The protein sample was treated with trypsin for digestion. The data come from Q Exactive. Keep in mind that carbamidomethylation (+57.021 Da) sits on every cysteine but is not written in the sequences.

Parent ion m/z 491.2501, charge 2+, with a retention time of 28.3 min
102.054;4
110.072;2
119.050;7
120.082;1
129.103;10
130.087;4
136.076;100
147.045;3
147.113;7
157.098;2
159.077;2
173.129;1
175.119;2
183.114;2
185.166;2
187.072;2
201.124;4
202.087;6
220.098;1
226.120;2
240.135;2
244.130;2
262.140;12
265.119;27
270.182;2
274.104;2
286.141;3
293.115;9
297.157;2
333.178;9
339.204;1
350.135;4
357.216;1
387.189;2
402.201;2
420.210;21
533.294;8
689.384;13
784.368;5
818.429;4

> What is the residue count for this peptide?
Residues: 9.

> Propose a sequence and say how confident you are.
1. YEGVISADK, 0.99

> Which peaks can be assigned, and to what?
- 102.054: imm(E)
- 129.103: y1-H2O
- 130.087: y1-NH3
- 136.076: imm(Y)
- 147.113: y1
- 157.098: internal GV
- 159.077: internal SA
- 173.129: internal IS-CO
- 183.114: internal IS-H2O
- 187.072: internal EG
- 201.124: internal IS
- 244.130: y2-H2O
- 262.140: y2
- 265.119: a2
- 270.182: internal GVI
- 274.104: internal SAD
- 286.141: internal EGV
- 293.115: b2
- 333.178: y3
- 350.135: b3
- 357.216: internal GVIS
- 387.189: internal ISAD
- 402.201: y4-H2O
- 420.210: y4
- 533.294: y5
- 689.384: y7
- 818.429: y8

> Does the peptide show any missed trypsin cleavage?
None.

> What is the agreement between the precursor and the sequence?
Error in ppm: +4.2 (calculated m/z 491.2480).